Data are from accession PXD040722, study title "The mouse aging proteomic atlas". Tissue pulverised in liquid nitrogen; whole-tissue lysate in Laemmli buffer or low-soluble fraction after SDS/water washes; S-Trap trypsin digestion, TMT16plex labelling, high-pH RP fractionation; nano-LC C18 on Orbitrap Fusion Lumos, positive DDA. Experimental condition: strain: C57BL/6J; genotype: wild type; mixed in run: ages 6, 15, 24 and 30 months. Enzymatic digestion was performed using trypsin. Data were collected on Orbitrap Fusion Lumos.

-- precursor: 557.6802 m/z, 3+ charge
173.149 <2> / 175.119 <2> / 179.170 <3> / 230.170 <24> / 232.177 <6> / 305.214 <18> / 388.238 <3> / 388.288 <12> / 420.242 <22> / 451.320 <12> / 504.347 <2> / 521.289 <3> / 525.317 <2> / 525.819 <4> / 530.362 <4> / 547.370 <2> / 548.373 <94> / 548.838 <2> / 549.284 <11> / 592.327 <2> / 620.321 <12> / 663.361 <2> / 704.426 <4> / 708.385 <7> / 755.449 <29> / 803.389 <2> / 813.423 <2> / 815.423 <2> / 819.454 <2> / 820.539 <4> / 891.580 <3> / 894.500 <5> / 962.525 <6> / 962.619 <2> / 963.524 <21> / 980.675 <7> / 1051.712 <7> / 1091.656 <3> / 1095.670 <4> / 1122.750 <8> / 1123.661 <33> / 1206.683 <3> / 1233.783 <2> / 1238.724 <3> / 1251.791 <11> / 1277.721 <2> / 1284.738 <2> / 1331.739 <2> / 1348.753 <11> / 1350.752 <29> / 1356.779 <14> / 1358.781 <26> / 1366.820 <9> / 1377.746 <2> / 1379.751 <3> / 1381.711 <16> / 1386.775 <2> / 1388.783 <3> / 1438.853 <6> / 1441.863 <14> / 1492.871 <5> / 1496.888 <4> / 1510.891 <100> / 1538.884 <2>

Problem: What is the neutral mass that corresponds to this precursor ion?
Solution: (m/z − 1.00728) × 3 = 1670.019 Da.

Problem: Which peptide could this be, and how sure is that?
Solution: (tmtpro)-DEAAK(tmtpro)PK(tmtpro) [near certain]

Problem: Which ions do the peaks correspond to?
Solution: 548.373 y2, 1123.661 b5, 420.242 b1, 305.214 cleaved tag, 620.321 b3, 451.320 y1, 1251.791 y6, 549.284 b2, 1122.750 y5, 980.675 y3, 1051.712 y4, 1095.670 a5, 530.362 y2-H2O, 704.426 internal-EAAK(tmtpro), 521.289 a2, 592.327 a3, 1233.783 y6-H2O

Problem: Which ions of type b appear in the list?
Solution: b1, b2, b3 and b5.

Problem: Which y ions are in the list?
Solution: y1, y2, y3, y4, y5 and y6.

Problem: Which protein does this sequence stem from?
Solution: Titin (Ttn, A2ASS6), residues 12853 to 12859.